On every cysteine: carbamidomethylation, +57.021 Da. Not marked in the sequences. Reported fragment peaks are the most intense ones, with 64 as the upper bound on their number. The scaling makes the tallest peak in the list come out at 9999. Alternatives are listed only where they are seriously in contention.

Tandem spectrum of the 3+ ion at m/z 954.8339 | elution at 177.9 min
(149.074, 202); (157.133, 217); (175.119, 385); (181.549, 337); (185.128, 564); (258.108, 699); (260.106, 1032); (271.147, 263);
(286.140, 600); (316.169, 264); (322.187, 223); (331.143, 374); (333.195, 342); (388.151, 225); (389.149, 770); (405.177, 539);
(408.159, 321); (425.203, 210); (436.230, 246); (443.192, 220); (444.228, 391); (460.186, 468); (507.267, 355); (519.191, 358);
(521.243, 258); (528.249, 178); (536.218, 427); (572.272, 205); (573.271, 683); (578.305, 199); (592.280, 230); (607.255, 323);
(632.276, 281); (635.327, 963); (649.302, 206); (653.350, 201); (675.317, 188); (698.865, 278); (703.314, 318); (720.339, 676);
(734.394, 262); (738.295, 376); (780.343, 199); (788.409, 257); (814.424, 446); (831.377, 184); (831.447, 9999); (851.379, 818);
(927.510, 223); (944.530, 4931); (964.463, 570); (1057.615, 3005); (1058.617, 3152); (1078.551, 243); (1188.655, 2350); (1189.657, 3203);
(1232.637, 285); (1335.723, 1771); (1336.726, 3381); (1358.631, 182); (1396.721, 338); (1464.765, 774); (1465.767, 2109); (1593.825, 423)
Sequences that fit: unassigned
Observed mass: 2861.480 Da

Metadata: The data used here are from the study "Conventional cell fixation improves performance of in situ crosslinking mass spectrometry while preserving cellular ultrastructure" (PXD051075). Organisms in this study: Escherichia coli and Homo sapiens. Peptides were generated by digestion with trypsin. Fragment spectra were generated by HCD and measured on Orbitrap Eclipse.